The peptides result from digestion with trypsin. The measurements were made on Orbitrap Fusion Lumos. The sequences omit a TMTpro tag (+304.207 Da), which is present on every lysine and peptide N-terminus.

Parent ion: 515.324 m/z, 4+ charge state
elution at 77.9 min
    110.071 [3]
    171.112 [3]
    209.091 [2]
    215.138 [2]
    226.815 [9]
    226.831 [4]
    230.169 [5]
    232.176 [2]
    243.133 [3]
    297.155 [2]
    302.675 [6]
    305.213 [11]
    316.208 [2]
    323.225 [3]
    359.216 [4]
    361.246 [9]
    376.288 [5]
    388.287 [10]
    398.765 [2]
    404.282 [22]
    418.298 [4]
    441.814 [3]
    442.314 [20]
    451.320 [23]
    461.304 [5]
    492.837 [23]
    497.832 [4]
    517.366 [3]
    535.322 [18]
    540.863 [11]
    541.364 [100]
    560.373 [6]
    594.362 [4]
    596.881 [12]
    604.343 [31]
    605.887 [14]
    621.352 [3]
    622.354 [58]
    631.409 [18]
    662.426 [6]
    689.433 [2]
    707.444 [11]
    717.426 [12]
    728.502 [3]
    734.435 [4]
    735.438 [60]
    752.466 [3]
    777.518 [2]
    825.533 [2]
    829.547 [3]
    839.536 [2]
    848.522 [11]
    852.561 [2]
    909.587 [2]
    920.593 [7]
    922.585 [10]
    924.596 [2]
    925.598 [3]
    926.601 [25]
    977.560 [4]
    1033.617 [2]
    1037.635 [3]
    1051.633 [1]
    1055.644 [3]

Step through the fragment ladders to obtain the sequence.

Neutral precursor mass: 2057.267 Da, from m/z 515.324 at charge 4+.

b ions: N-terminus first, starting mass one proton (1.007):
b1 404.282: +403.275 = V with the terminal +304.21
b2 535.322: +131.040 = M
b3 622.354: +87.032 = S
b4 735.438: +113.084 = L/I
b5 848.522: +113.084 = L/I
b6 977.560: +129.038 = E
The whole peptide (MH+ - H2O) lies 1062.70 above the last b ion, matching residues not identified by this step

Combined: VMSLLE(1062.70 Da). These steps give only the mass of each gap. Each L may be isoleucine.

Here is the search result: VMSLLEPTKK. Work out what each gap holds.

PTK[TMTpro]K[TMTpro] accounts for the 1062.70 gap (calc. 1062.705).
Total: 2057.274 Da calculated, 2057.267 Da from the precursor.

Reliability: 99%
Interpreted peaks:
mz,ion
451.320,y1
442.314,y2++
492.837,y3++
541.364,y4++
361.246,y4+++
605.887,y5++
662.426,y6++
404.282,b1
535.322,b2
622.354,b3
735.438,b4
848.522,b5
977.560,b6
596.881,y5-H2O++
604.343,b3-H2O
717.426,b4-H2O
376.288,a1
594.362,a3
707.444,a4
215.138,int. LE-CO
243.133,int. LE
631.409,int. PTK
305.213,intact tag